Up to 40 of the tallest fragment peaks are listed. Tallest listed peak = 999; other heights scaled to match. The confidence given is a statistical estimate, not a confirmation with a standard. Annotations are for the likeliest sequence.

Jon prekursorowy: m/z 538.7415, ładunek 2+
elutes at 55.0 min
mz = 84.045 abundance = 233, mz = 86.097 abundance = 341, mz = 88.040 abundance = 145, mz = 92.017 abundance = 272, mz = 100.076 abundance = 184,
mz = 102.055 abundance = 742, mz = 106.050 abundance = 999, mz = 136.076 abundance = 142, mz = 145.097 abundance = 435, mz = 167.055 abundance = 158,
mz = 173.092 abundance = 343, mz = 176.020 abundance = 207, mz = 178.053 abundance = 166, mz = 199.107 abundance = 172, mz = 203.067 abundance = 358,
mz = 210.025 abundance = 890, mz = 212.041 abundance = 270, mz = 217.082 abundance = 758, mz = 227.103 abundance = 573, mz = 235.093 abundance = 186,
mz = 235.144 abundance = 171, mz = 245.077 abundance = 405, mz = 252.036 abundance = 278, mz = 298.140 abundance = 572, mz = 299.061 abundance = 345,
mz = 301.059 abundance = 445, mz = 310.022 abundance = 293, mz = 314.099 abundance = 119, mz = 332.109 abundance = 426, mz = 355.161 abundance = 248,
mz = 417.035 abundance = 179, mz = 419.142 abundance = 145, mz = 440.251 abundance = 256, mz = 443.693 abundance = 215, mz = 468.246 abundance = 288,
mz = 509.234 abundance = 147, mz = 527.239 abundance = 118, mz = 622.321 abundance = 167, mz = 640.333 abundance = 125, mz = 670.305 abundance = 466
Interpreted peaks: [(84.045, "immonium E-H2O"), (86.097, "immonium L/I"), (88.040, "y1-H2O"), (102.055, "immonium E"), (106.050, "y1"), (145.097, "a2"), (173.092, "b2"), (217.082, "y2-H2O"), (235.093, "y2"), (298.140, "int. PEA"), (332.109, "y3-H2O"), (355.161, "int. PEAG"), (419.142, "y4-H2O"), (468.246, "int. PEAGL"), (509.234, "b6-H2O"), (527.239, "b6"), (622.321, "b7-H2O"), (640.333, "b7")]
Suggested sequence: ATPEAGLSDES
Estimated probability: 0.99
Molecular formula: C43H69N11O21
Precursor error: +1.4 ppm
Taxon: Pseudomonas aeruginosa
Neutral mass: 1075.468 Da
Order not shown by the fragments: A1-T2, P3-G6, S8-D9

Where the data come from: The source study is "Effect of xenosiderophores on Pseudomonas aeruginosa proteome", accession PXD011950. Species: Pseudomonas aeruginosa PAO1. Sample conditions: strain: PAO1; material: cell lysate; medium: iron-starvation medium. Proteins were digested with trypsin. MS/MS acquired on Q Exactive.